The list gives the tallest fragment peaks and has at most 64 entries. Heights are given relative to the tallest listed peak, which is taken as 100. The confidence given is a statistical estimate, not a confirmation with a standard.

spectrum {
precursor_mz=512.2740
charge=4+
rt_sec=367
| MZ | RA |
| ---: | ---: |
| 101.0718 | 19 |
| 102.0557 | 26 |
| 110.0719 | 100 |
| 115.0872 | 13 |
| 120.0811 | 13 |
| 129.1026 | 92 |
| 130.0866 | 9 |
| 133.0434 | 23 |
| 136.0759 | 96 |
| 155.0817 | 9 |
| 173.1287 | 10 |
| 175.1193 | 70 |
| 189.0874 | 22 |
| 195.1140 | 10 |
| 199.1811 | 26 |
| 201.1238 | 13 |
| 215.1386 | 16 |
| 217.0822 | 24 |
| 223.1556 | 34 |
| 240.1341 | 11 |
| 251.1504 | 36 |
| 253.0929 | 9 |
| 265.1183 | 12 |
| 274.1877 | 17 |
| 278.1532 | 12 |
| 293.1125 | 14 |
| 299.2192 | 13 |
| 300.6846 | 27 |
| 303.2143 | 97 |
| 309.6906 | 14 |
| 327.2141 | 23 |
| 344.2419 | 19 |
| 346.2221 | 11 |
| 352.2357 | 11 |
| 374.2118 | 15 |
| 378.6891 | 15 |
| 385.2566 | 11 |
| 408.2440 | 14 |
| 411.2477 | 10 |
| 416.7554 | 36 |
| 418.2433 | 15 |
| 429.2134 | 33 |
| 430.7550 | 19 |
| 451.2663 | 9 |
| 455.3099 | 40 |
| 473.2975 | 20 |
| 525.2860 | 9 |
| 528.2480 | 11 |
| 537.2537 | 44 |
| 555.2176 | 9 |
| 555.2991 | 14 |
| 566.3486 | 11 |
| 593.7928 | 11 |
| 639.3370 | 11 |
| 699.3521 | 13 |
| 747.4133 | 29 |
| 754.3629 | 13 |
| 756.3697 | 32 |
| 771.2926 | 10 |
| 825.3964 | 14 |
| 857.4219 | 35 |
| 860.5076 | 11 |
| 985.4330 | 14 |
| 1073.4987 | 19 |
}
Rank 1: RGLKYELISETGGSHDKR (prob. 0.99)
PTMs: none; Error: +0.7 ppm; Matched intensity: 63%; Observed mass: 2045.067 Da
What each peak is: {"102.06": "imm(E)", "110.07": "imm(H)", "136.08": "imm(Y)", "173.13": "internal IS-CO", "175.12": "y1", "189.09": "internal SE-CO", "201.12": "internal IS", "217.08": "internal SE", "253.09": "internal HD", "265.12": "internal YE-CO", "278.15": "y4 2+", "293.11": "internal YE", "299.22": "a3", "300.68": "b5-H2O 2+", "303.21": "y2", "309.69": "b5 2+", "327.21": "b3", "374.21": "b6 2+", "378.69": "y7 2+", "418.24": "y3", "429.21": "y8 2+", "430.76": "b7 2+", "455.31": "b4", "528.25": "y10-H2O 2+", "537.25": "y10 2+", "555.30": "y4", "593.79": "y11 2+", "699.35": "y6", "747.41": "b6", "756.37": "y7", "857.42": "y8", "860.51": "b7", "1073.50": "y10"}

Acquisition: Biological source: Homo sapiens. Sample details: material: peripheral blood mononuclear cells; treatment: inflammatory stimulation plus dexamethasone; extract: nuclear proteins; method: Q Exactive LC-MS/MS. Digestion of the proteins employed trypsin. Note that fragmentation was by HCD.